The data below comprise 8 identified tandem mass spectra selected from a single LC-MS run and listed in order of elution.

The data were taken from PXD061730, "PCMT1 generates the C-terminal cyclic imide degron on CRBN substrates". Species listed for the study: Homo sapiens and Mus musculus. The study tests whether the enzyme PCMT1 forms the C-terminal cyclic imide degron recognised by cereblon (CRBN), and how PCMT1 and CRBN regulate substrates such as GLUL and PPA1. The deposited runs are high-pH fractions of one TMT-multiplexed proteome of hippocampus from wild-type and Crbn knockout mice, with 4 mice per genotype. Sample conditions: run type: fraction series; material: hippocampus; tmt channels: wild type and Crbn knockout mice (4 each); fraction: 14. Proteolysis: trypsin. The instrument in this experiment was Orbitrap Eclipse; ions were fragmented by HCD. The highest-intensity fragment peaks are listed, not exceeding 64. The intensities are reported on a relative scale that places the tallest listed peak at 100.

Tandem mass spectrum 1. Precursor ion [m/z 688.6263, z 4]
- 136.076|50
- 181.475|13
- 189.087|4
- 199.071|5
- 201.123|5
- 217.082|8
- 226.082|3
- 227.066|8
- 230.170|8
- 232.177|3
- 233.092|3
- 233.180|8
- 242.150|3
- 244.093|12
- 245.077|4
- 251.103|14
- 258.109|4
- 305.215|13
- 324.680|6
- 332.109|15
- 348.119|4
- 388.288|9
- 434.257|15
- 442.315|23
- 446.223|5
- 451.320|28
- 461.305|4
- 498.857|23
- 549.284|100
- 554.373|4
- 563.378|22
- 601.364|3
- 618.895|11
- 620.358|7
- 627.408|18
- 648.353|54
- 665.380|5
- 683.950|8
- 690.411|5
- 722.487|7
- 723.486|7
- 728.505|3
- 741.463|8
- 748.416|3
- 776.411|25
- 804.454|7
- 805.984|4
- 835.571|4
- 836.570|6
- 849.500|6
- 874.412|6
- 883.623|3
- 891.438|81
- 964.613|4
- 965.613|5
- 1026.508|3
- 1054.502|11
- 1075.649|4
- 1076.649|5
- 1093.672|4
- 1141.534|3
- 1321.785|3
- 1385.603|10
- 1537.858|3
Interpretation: [+304.2071]-EDVQDYSEDLQEIK[+304.2071]K[+304.2071] (0.99)
Modified residues: a TMTpro tag on the N-terminus, a TMTpro tag on K14 and a TMTpro tag on K15
Formula: C102[13C]21H198N22[15N]6O41
Mass error: -1.3 ppm
Order not fixed by the main ion series: none
Peak annotations: 549.284 = b2, 891.438 = b5, 648.353 = b3, 136.076 = immonium Y, 451.320 = y1, 776.411 = b4, 442.315 = y2²⁺, 498.857 = y3²⁺, 563.378 = y4²⁺, 627.408 = y5²⁺, 332.109 = int(SED), 434.257 = b1, 251.103 = int(YS), 305.215 = cleaved tag, 244.093 = int(QD), 618.895 = y5-NH3²⁺, 1054.502 = b6, 1385.603 = b9, 227.066 = int(ED-H2O), 683.950 = y6²⁺, 741.463 = y7²⁺, 217.082 = int(SE), 620.358 = a3, 849.500 = y9²⁺, 874.412 = b5-NH3, 199.071 = int(SE-H2O), 258.109 = int(QE), 189.087 = int(SE-CO), 805.984 = y8²⁺, 554.373 = y4-H2O²⁺, 245.077 = int(ED), 233.092 = int(YS-H2O), 242.150 = int(LQ), 883.623 = y2, 1141.534 = b7, 748.416 = a4, 1026.508 = a6

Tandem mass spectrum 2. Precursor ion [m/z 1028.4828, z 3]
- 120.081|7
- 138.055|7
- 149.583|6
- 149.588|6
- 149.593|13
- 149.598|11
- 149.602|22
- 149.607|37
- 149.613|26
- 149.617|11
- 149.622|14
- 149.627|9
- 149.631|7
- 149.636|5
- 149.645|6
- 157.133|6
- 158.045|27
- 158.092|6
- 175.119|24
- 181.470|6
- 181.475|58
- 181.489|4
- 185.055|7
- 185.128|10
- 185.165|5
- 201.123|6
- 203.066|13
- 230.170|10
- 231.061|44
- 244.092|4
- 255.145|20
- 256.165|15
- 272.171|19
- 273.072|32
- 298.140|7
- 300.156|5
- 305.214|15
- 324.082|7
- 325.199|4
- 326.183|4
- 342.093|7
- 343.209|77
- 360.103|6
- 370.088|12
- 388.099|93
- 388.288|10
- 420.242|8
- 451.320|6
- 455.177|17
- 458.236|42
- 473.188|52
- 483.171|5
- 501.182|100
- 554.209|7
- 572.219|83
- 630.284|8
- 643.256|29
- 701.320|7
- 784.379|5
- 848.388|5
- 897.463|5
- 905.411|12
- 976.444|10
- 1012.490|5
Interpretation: [+42.0106]-DDDIAALVVDNGSGMC[+57.0215]K[+304.2071]AGFAGDDAPR (0.99)
Modified residues: acetylation on the N-terminus, carbamidomethylation on C16 and a TMTpro tag on K17
Formula: C122[13C]7H204N34[15N]2O47S2
Mass error: -1.0 ppm
Order not fixed by the main ion series: L7-K17, G22-D23
Peak annotations: 501.182 = b4, 388.099 = b3, 572.219 = b5, 343.209 = y3, 473.188 = a4, 231.061 = int(DD), 458.236 = y4, 273.072 = b2, 643.256 = b6, 158.045 = b1, 175.119 = y1, 255.145 = y2-NH3, 272.171 = y2, 256.165 = int(IAA), 305.214 = cleaved tag, 203.066 = int(DD-CO), 370.088 = b3-H2O, 905.411 = y9, 185.128 = int(IA), 976.444 = y10, 630.284 = y6, 701.320 = y7, 120.081 = immonium F, 554.209 = b5-H2O, 360.103 = a3, 158.092 = y1-NH3, 157.133 = int(IA-CO), 848.388 = y8, 483.171 = b4-H2O, 300.156 = int(DIA), 325.199 = y3-H2O, 244.092 = int(AGD), 326.183 = y3-NH3

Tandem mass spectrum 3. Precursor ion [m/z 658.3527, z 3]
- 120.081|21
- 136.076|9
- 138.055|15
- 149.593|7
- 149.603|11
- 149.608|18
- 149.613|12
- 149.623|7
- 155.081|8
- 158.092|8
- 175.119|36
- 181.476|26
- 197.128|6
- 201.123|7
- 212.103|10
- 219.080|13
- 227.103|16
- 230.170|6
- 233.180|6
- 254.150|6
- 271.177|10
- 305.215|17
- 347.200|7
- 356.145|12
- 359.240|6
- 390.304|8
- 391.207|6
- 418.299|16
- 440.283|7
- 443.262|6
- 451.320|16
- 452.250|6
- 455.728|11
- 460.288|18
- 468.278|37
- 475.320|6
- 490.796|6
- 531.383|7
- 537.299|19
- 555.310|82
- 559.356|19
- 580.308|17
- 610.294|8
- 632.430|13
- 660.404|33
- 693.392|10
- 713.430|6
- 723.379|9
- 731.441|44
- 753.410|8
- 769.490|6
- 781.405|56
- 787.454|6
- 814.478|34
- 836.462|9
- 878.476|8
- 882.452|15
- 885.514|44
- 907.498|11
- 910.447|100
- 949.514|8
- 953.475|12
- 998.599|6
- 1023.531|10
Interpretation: [+304.2071]-M[+15.9949]QLMELAILNGTYR (0.90)
Modified residues: a TMTpro tag on the N-terminus and oxidation on M1
Formula: C80[13C]7H146N20[15N]2O25S2
Mass error: -4.2 ppm
Order not fixed by the main ion series: M4-E5, N10-Y13
Peak annotations: 175.119 = y1, 305.215 = cleaved tag, 580.308 = b2, 953.475 = b5, 907.498 = y8, 693.392 = b3, 136.076 = immonium Y, 836.462 = y7, 723.379 = y6, 610.294 = y5, 158.092 = y1-NH3, 452.250 = b1
Another precursor seems to contribute: [+304.2071]-YSPEEIAM[+15.9949]ATVTALR [z=3] - 359.240 = y3, 460.288 = y4, 555.310 = b2, 559.356 = y5, 660.404 = y6, 731.441 = y7, 781.405 = b4, 878.476 = y8, 910.447 = b5, 949.514 = y9, 1023.531 = b6

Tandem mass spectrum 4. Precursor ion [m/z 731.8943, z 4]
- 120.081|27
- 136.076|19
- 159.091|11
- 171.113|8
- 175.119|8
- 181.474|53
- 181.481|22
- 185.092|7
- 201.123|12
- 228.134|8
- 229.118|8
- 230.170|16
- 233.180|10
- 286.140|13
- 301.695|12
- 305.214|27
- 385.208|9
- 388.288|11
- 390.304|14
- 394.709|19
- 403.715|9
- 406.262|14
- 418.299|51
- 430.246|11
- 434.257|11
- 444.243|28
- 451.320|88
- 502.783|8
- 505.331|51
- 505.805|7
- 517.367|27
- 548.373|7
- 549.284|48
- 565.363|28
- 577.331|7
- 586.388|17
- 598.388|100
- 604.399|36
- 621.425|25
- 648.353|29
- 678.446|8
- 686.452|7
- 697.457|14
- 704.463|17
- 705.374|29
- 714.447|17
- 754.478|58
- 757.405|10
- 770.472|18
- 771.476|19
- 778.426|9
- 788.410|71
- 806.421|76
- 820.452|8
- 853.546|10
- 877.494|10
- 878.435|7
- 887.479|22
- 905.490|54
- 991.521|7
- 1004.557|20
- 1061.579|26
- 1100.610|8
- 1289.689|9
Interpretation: [+304.2071]-EDVGTVVGIDLGTTYSC[+57.0215]VGVFK[+304.2071] (0.99)
Modified residues: a TMTpro tag on the N-terminus, carbamidomethylation on C17 and a TMTpro tag on K22
Formula: C118[13C]14H212N26[15N]4O41S
Mass error: -0.6 ppm
Order not fixed by the main ion series: I9-D10, L11-Y15, S16-C17
Peak annotations: 598.388 = y2, 451.320 = y1, 806.421 = b5, 788.410 = b5-H2O, 754.478 = y4, 905.490 = b6, 549.284 = b2, 705.374 = b4, 648.353 = b3, 305.214 = cleaved tag, 120.081 = immonium F, 1061.579 = b8, 887.479 = b6-H2O, 1004.557 = b7, 136.076 = immonium Y, 406.262 = a1, 697.457 = y3, 286.140 = int(GID), 201.123 = int(TV), 434.257 = b1, 853.546 = y5, 877.494 = a6, 778.426 = a5, 1289.689 = b10, 385.208 = int(VGID), 229.118 = int(ID), 1100.610 = y7, 171.113 = int(GI)

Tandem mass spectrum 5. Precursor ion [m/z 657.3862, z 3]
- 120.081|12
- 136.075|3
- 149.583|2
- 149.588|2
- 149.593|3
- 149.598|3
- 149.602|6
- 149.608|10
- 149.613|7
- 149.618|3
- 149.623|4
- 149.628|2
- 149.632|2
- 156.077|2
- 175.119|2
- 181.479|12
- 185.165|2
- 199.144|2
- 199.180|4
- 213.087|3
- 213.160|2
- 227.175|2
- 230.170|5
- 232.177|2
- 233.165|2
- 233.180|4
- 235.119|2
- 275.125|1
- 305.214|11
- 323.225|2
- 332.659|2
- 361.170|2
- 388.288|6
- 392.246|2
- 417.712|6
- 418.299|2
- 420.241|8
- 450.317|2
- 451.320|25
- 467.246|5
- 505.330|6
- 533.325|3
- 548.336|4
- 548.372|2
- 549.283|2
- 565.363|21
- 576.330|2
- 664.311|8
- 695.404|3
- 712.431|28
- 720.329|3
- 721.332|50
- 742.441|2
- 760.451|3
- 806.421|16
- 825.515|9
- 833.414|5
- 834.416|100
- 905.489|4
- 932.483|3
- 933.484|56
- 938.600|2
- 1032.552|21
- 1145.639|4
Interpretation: [+304.2071]-DEDGLVVLIFNK[+304.2071] (0.99)
Modified residues: a TMTpro tag on the N-terminus and a TMTpro tag on K12
Formula: C78[13C]14H150N16[15N]4O26
Mass error: -0.7 ppm
Order not fixed by the main ion series: none
Peak annotations: 834.416 = b5, 933.484 = b6, 721.332 = b4, 712.431 = y3, 451.320 = y1, 1032.552 = b7, 565.363 = y2, 806.421 = a5, 120.081 = immonium F, 305.214 = cleaved tag, 825.515 = y4, 420.241 = b1, 664.311 = b3, 905.489 = a6, 548.336 = y2-NH3, 1145.639 = b8, 199.180 = int(LI-CO), 695.404 = y3-NH3, 185.165 = int(LV-CO), 938.600 = y5, 213.160 = int(LV), 549.283 = b2, 392.246 = a1, 199.144 = int(VV), 227.175 = int(LI)

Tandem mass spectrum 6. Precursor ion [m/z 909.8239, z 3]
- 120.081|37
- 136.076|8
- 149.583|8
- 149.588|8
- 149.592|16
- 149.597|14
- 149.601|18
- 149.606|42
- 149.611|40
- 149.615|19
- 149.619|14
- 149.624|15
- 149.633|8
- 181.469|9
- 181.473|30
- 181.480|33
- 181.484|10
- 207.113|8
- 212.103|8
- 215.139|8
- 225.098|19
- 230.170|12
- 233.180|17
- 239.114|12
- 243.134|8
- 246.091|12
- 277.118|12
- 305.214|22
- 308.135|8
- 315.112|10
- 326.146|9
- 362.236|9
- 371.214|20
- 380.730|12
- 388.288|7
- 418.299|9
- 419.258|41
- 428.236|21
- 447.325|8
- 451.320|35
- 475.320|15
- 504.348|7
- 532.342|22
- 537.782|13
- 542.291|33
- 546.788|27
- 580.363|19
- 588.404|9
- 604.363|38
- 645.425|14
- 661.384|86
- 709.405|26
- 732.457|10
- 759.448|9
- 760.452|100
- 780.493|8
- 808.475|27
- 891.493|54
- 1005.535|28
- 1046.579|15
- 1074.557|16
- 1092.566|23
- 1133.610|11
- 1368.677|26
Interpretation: [+304.2071]-NIEVMNSFELLSHTVEEK[+304.2071] (0.99)
Modified residues: a TMTpro tag on the N-terminus and a TMTpro tag on K18
Formula: C108[13C]14H197N25[15N]4O38S
Mass error: +1.9 ppm
Order not fixed by the main ion series: F8-E9, H13-T14
Peak annotations: 760.452 = b4, 661.384 = b3, 891.493 = b5, 419.258 = b1, 120.081 = immonium F, 451.320 = y1, 1005.535 = b6, 808.475 = y4, 1368.677 = b9, 709.405 = y3, 1092.566 = b7, 305.214 = cleaved tag, 532.342 = b2, 580.363 = y2, 225.098 = int(SH), 1074.557 = b16²⁺, 1046.579 = y6, 246.091 = int(MN), 277.118 = int(FE), 239.114 = int(HT), 1133.610 = y7, 732.457 = a4, 326.146 = int(SHT), 215.139 = int(IE-CO), 243.134 = int(IE), 308.135 = int(SHT-H2O), 504.348 = a2

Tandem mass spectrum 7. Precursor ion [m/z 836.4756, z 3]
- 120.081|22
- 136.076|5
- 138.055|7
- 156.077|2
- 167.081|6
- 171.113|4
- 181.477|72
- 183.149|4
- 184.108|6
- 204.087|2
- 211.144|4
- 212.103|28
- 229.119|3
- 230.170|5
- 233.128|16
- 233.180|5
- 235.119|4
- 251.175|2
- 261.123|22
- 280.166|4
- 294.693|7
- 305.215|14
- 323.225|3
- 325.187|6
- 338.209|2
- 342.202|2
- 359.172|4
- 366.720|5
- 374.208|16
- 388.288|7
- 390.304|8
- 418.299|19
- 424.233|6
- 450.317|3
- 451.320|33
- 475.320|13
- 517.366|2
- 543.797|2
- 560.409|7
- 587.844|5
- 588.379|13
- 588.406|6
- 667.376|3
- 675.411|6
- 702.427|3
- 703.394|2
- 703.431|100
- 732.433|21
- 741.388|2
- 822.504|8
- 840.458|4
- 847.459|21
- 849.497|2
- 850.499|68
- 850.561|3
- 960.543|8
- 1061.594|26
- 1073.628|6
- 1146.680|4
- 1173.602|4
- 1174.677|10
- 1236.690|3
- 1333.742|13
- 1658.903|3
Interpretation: [+304.2071]-LGLDFPNLPYLIDGSHK[+304.2071] (0.99)
Modified residues: a TMTpro tag on the N-terminus and a TMTpro tag on K17
Formula: C105[13C]14H185N23[15N]4O31
Mass error: -1.2 ppm
Order not fixed by the main ion series: P6-N7
Peak annotations: 703.431 = b4, 850.499 = b5, 451.320 = y1, 212.103 = int(PN), 1061.594 = b7, 261.123 = int(PY), 120.081 = immonium F, 732.433 = y4, 847.459 = y5, 418.299 = b1, 374.208 = int(LPY), 233.128 = int(PY-CO), 305.215 = cleaved tag, 588.379 = y2, 475.320 = b2, 1333.742 = y9, 1174.677 = b8, 822.504 = a5, 390.304 = a1, 960.543 = y6, 560.409 = a3, 294.693 = y2²⁺, 424.233 = y5²⁺, 1073.628 = y7, 675.411 = y3, 184.108 = int(PN-CO), 588.406 = b3, 325.187 = int(PNL), 366.720 = y4²⁺, 136.076 = immonium Y, 183.149 = int(LP-CO), 211.144 = int(LP), 1146.680 = a8, 359.172 = int(FPN), 171.113 = int(GL), 1236.690 = y8, 229.119 = int(LD), 667.376 = y9²⁺, 338.209 = y3²⁺, 342.202 = int(LID)

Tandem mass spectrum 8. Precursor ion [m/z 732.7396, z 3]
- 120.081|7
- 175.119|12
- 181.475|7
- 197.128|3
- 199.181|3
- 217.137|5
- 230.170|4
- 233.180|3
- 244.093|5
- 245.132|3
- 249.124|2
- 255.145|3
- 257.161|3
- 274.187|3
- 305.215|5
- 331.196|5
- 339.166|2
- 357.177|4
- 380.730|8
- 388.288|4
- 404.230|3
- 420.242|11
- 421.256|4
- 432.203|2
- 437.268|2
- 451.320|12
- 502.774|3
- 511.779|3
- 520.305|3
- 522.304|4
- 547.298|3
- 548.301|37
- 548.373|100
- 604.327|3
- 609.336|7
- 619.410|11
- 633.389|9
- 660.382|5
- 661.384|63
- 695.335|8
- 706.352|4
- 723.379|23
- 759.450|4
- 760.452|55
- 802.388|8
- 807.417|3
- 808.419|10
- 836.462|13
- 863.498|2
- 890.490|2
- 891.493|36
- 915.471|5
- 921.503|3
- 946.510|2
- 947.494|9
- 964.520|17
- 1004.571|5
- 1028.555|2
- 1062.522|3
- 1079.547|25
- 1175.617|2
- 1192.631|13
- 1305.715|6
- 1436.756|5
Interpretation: [+304.2071]-DQLVMLLDQINSTFVR (0.99)
Modified residues: a TMTpro tag on the N-terminus
Formula: C91[13C]7H163N23[15N]2O29S
Mass error: +1.1 ppm
Order not fixed by the main ion series: none
Peak annotations: 661.384 = b3, 760.452 = b4, 548.301 = b2, 891.493 = b5, 1079.547 = y9, 723.379 = y6, 964.520 = y8, 1192.631 = y10, 836.462 = y7, 175.119 = y1, 420.242 = b1, 947.494 = y8-NH3, 633.389 = a3, 120.081 = immonium F, 609.336 = y5, 1305.715 = y11, 1004.571 = b6, 244.093 = int(DQ), 1436.756 = y12, 305.215 = cleaved tag, 217.137 = int(ML-CO), 706.352 = y6-NH3, 522.304 = y4, 421.256 = y3, 357.177 = int(LDQ), 1062.522 = y9-NH3, 274.187 = y2, 245.132 = int(ML), 520.305 = a2, 404.230 = y3-NH3, 257.161 = y2-NH3, 946.510 = y8-H2O, 863.498 = a5, 249.124 = int(TF)
Another precursor seems to contribute: [+304.2071]-ETC[+57.0215]LITFLLAGIEC[+57.0215]PR [z=3] - 432.203 = y3, 695.335 = b3, 802.388 = y7, 808.419 = b4, 915.471 = y8, 921.503 = b5, 1028.555 = y9, 1175.617 = y10